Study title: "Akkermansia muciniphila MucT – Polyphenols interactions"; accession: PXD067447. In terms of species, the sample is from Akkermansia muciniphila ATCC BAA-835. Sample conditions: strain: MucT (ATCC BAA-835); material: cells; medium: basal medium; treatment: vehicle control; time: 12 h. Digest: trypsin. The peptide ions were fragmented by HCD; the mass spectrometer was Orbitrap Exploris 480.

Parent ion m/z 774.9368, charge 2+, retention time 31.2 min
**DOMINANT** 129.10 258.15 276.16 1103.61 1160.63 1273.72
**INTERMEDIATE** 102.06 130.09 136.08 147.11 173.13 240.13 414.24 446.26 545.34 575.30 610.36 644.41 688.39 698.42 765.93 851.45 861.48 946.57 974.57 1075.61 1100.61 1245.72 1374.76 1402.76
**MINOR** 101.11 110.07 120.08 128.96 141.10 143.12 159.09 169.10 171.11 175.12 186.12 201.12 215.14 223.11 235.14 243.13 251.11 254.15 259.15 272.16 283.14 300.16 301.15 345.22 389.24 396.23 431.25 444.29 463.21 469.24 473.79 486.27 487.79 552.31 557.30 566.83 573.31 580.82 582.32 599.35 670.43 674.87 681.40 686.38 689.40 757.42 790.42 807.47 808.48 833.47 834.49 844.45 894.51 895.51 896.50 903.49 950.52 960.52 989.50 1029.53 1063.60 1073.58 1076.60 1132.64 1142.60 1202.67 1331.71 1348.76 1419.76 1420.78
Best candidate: SIERLVYLEGIEK
Confidence in the match: 99%
Elemental formula: C70H117N17O22; Calculated mass: 1547.8559 Da; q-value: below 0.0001; Protein match: Small ribosomal subunit protein uS2 (rpsB, B2UPX6); Position in protein: 110-122; Order not shown by the fragments: S1-I2
Ions assigned: 101.11 -> immonium K, 102.06 -> immonium E, 129.10 -> y1-H2O, 130.09 -> y1-NH3, 136.08 -> immonium Y, 143.12 -> internal-GI-CO, 147.11 -> y1, 171.11 -> internal-GI, 173.13 -> a2, 201.12 -> b2, 215.14 -> internal-IE-CO, 243.13 -> internal-IE, 258.15 -> y2-H2O, 276.16 -> y2, 300.16 -> internal-LEG, 389.24 -> y3, 431.25 -> b7^2+, 446.26 -> y4, 469.24 -> b4-NH3, 486.27 -> b4, 487.79 -> b8^2+, 552.31 -> b9^2+, 557.30 -> y5-H2O, 575.30 -> y5, 580.82 -> b10^2+, 582.32 -> b5-NH3, 599.35 -> b5, 610.36 -> y10^2+, 670.43 -> a6, 674.87 -> y11^2+, 688.39 -> y6, 698.42 -> b6, 765.93 -> p-H2O^2+, 844.45 -> b7-NH3, 851.45 -> y7, 861.48 -> b7, 946.57 -> a8, 950.52 -> y8, 974.57 -> b8, 1063.60 -> y9, 1075.61 -> a9, 1103.61 -> b9, 1132.64 -> a10, 1160.63 -> b10, 1202.67 -> y10-NH3, 1245.72 -> a11, 1273.72 -> b11, 1331.71 -> y11-NH3, 1348.76 -> y11, 1374.76 -> a12, 1402.76 -> b12